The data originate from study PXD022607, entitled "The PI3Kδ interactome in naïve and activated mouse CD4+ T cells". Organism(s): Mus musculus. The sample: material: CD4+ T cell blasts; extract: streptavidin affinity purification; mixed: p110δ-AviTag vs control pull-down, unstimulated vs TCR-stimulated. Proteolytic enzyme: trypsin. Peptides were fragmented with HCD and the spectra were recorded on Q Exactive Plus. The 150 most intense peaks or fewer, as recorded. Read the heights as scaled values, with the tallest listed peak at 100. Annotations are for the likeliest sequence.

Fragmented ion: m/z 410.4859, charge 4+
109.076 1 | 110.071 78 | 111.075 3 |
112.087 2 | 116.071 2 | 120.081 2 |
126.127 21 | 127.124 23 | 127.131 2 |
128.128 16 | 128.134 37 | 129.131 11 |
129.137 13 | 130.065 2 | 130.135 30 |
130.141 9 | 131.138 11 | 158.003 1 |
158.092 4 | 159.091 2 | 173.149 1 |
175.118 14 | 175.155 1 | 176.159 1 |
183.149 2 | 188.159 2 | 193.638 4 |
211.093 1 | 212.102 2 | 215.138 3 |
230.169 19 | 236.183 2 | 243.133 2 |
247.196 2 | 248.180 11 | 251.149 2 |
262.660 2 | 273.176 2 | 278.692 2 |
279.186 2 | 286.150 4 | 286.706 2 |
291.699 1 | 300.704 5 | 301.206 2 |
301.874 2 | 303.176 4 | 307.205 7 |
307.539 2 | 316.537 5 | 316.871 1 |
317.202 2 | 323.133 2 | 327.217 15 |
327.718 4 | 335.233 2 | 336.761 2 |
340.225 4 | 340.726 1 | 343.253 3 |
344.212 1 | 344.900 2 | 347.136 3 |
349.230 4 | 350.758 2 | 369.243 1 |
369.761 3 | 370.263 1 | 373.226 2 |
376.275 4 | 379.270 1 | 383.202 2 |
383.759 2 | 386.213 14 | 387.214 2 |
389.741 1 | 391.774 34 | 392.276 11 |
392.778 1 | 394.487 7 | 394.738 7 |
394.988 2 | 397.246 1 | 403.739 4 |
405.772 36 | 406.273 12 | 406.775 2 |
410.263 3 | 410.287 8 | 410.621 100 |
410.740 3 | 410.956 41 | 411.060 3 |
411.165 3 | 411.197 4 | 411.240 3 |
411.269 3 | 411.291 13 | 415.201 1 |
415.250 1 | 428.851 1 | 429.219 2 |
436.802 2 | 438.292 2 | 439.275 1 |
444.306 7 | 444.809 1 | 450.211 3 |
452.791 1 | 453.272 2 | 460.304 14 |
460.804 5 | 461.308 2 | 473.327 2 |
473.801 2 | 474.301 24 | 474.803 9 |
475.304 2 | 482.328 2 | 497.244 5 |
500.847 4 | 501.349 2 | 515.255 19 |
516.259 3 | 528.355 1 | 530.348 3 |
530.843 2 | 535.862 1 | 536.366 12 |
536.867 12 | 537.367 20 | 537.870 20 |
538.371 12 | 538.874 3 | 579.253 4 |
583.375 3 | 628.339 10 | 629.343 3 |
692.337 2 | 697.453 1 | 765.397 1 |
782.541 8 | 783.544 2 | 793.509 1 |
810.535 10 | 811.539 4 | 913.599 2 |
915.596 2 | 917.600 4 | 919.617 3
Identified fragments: 175.118 y1, 303.176 y2, 450.211 y3, 579.253 y4, 692.337 y5, 415.201 y6++, 193.638 b1++, 300.704 b3++, 697.453 b4, 349.230 b4++, 810.535 b5, 405.772 b5++, 474.301 b6++, 316.537 b6+++, 530.843 b7++, 397.246 b8+++, 158.092 y1-NH3, 286.150 y2-NH3, 386.213 y3-CH4SO, 515.255 y4-CH4SO, 628.339 y5-CH4SO, 765.397 y6-CH4SO, 383.202 y6-CH4SO++, 482.328 b2-NH3, 583.375 b3-NH3, 291.699 b3-H2O++, 340.225 b4-H2O++, 793.509 b5-NH3, 782.541 a5, 394.487 precursor-CH4SO++++, 110.071 imm H, 112.087 imm R-NH3, 230.169 tag ion, 126.127 tag reporter, 127.124 tag reporter, 127.131 tag reporter, 128.128 tag reporter, 128.134 tag reporter, 129.131 tag reporter, 129.137 tag reporter, 130.135 tag reporter, 130.141 tag reporter, 131.138 tag reporter, 111.075 imm H iso1, 301.206 b3++ iso1, 316.871 b6+++ iso1, 317.202 b6+++ iso2, 340.726 b4-H2O++ iso1, 387.214 y3-CH4SO iso1, 394.738 precursor-CH4SO++++ iso1, 394.988 precursor-CH4SO++++ iso2, 406.273 b5++ iso1, 406.775 b5++ iso2, 474.803 b6++ iso1, 475.304 b6++ iso2, 516.259 y4-CH4SO iso1, 629.343 y5-CH4SO iso1, 783.544 a5 iso1, 811.539 b5 iso1
Rank 1: (+229.16)-RLTPLHLEM(+15.99)QR [99%]
Calculated mass: 1637.9238 Da
Precursor error: -5.7 ppm
Explained intensity: 51%
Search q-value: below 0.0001
Protein's organism: Mus musculus